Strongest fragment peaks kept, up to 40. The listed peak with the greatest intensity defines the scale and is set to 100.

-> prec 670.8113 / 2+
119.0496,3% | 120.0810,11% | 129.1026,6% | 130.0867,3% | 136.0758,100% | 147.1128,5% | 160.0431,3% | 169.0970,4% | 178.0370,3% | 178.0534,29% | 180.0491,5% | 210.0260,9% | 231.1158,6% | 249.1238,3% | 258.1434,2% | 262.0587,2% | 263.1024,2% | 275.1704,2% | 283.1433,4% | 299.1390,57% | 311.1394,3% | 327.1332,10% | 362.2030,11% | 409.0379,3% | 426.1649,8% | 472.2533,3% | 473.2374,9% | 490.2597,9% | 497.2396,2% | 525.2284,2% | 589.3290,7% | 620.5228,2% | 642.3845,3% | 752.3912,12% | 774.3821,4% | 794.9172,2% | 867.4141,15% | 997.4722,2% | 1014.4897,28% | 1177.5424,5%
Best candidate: YYFDYVQSQK
Reliability: 0.99
Modified residues: none; Precursor error: -0.3 ppm; Matched intensity: 78%
Assignments: y1 +K at 147.1128, y2 +Q at 275.1704, y3 +S at 362.2030, y4 +Q at 490.2597, y5 +V at 589.3290, y6 +Y at 752.3912, y7 +D at 867.4141, y8 +F at 1014.4897, y9 +Y at 1177.5424, b2 +YY at 327.1332, y1-H2O at 129.1026, y1-NH3 at 130.0867, y2-NH3 at 258.1434, y4-H2O at 472.2533, y4-NH3 at 473.2374, a2 at 299.1390, int(FD) at 263.1024, int(YF-CO) at 283.1433, int(YF) at 311.1394, int(YFD) at 426.1649, imm(F) at 120.0810, imm(Y) at 136.0758

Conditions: The proteins underwent trypsin digestion. Precursors were fragmented using HCD; instrument: Q Exactive.